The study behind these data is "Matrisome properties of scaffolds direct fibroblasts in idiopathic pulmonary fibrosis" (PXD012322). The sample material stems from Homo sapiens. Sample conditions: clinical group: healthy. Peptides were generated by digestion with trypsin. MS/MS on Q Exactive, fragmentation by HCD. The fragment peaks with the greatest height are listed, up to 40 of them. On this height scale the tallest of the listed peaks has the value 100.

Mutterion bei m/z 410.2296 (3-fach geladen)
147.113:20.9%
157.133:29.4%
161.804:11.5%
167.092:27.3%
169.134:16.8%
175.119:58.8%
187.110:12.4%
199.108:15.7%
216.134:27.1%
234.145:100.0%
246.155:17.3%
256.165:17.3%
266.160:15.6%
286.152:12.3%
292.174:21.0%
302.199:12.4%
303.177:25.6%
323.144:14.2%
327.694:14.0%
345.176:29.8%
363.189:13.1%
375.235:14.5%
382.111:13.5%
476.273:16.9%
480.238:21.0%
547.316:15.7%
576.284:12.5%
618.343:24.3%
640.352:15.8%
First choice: HKMTIAALESK
Est. probability: 99%
Other contenders: none found
Chemical formula: C53H93N15O16S
Calculated mass: 1227.6645 Da
Precursor error: +2.0 ppm
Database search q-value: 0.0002
Protein's organism: Homo sapiens
Precursor neutral mass: 1227.667 Da
Peak labels: 147.113 y1 | 199.108 b3++ | 216.134 y2-H2O | 234.145 y2 | 256.165 internal IAA | 266.160 b2 | 345.176 y3-H2O | 363.189 y3 | 476.273 y4 | 480.238 b4-H2O | 547.316 y5 | 618.343 y6